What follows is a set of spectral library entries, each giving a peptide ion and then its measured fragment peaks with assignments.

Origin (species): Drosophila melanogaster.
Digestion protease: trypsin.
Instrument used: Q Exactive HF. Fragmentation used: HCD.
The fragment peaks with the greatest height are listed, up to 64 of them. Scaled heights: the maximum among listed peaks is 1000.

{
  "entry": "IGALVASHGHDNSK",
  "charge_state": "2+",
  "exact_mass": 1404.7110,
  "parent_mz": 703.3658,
  "mass": [108.736, 111.619, 142.028, 164.715, 171.113, 201.602, 218.333, 218.354, 219.299, 230.069, 242.151, 288.203, 302.628, 303.491, 327.238, 341.218, 355.234, 412.257, 657.302, 794.362, 881.381, 952.427, 1051.495],
  "i": [158, 142, 183, 151, 239, 139, 290, 275, 149, 139, 726, 192, 155, 631, 186, 300, 357, 195, 266, 335, 364, 1000, 391],
  "ann": ["", "", "", "", "b(2)+", "", "", "", "", "", "b(3)+", "", "", "", "a(4)+", "internal GALV", "b(4)+", "", "y(6)+", "y(7)+", "y(8)+", "y(9)+", "y(10)+"]
}
Posterior probability: 99%

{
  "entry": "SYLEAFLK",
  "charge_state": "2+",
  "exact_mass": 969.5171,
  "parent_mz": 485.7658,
  "mass": [70.066, 72.081, 80.045, 84.045, 84.081, 84.110, 86.097, 87.056, 102.056, 102.092, 110.071, 120.081, 123.726, 129.102, 130.086, 131.420, 136.075, 142.035, 146.045, 147.113, 157.135, 164.728, 173.131, 175.119, 178.086, 178.168, 187.144, 193.333, 197.129, 199.181, 201.087, 215.140, 215.248, 217.761, 218.150, 223.108, 227.175, 242.187, 243.134, 249.161, 251.103, 260.197, 266.460, 302.194, 303.473, 308.820, 314.170, 348.157, 407.266, 433.244, 461.241, 467.208, 477.239, 478.303, 529.313, 529.402, 546.327, 570.337, 574.323, 589.343, 607.347, 720.429, 743.451],
  "i": [51, 122, 14, 32, 63, 16, 382, 48, 19, 72, 33, 93, 16, 70, 98, 13, 172, 22, 18, 108, 14, 16, 19, 23, 58, 15, 23, 14, 27, 43, 36, 48, 15, 44, 14, 1000, 21, 18, 62, 43, 172, 134, 15, 17, 71, 18, 120, 59, 73, 60, 72, 40, 43, 138, 22, 18, 19, 23, 24, 25, 165, 371, 26],
  "ann": ["", "", "", "imm(E-H2O)", "imm(K-NH3)", "", "imm(L/I)", "", "imm(E)", "", "", "imm(F)", "", "y(1)-H2O+", "y(1)-NH3+", "", "imm(Y)", "", "", "y(1)+", "", "", "", "", "", "", "", "", "", "", "internal EA", "internal LE-CO", "", "", "", "a(2)+", "", "y(2)-H2O+", "internal LE", "", "b(2)+", "y(2)+", "", "", "", "", "internal LEA", "internal EAF", "y(3)+", "y(7)-H2O++", "internal LEAF", "", "", "y(4)+", "", "", "", "", "", "", "y(5)+", "y(6)+", ""]
}
Posterior probability: 99%

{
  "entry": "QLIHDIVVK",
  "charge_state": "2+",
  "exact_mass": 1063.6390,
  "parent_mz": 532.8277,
  "mass": [77.105, 84.045, 84.082, 85.907, 85.912, 86.097, 87.056, 88.040, 96.314, 102.055, 110.072, 120.081, 129.103, 130.087, 136.076, 147.113, 164.703, 185.092, 185.166, 197.129, 199.110, 199.182, 200.140, 214.156, 216.133, 217.098, 218.294, 218.314, 235.109, 242.149, 246.181, 249.125, 262.121, 263.104, 272.174, 277.120, 283.147, 303.476, 349.153, 377.144, 458.331, 465.247, 466.231, 523.822, 524.319, 536.614, 543.406, 586.342, 590.298, 597.287, 685.403, 693.356, 699.239, 702.390, 703.381, 710.419, 787.374, 798.865, 801.455, 802.448, 808.385, 819.477, 823.506, 913.868],
  "i": [58, 67, 263, 76, 56, 911, 83, 60, 71, 79, 197, 1000, 301, 222, 252, 359, 73, 62, 72, 81, 88, 147, 141, 157, 65, 99, 72, 125, 159, 81, 125, 107, 65, 157, 61, 71, 70, 233, 65, 65, 60, 65, 118, 107, 215, 76, 63, 86, 132, 67, 108, 160, 74, 88, 180, 147, 155, 64, 93, 161, 150, 86, 130, 65],
  "ann": ["", "imm(Q-NH3)", "imm(K-NH3)", "", "", "imm(L/I)", "", "imm(D)", "", "", "imm(H)", "", "y(1)-H2O+", "y(1)-NH3+", "", "y(1)+", "", "", "", "", "", "", "", "a(2)+", "", "", "", "", "", "b(2)+", "y(2)+", "", "", "", "", "", "", "", "", "", "y(4)+", "internal HDIV", "", "prec-H2O++", "prec-NH3++", "", "", "", "b(5)-NH3+", "", "", "", "", "b(6)-H2O+", "b(6)-NH3+", "y(6)+", "", "", "b(7)-H2O+", "b(7)-NH3+", "", "b(7)+", "y(7)+", ""]
}
Posterior probability: 99%

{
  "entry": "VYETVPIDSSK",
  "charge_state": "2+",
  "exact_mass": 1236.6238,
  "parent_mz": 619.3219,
  "mass": [86.097, 96.320, 108.740, 123.725, 129.103, 136.076, 140.092, 161.506, 175.119, 201.126, 203.104, 210.915, 213.089, 217.113, 235.144, 263.139, 293.115, 303.483, 321.179, 326.173, 376.150, 405.120, 436.207, 475.223, 628.336, 646.341, 646.452, 745.406, 846.452, 898.481, 957.493, 975.497, 976.512],
  "i": [135, 47, 60, 71, 61, 480, 45, 44, 66, 49, 84, 51, 49, 182, 534, 280, 79, 306, 92, 70, 94, 49, 151, 130, 70, 1000, 75, 147, 369, 65, 157, 411, 76],
  "ann": ["imm(L/I)", "", "", "", "y(1)-H2O+", "imm(Y)", "", "", "", "", "", "", "", "", "a(2)+", "b(2)+", "internal YE", "", "y(3)+", "internal PID", "", "", "y(4)+", "b(4)-H2O+", "y(6)-H2O+", "y(6)+", "", "y(7)+", "y(8)+", "", "y(9)-H2O+", "y(9)+", ""]
}
Posterior probability: 99%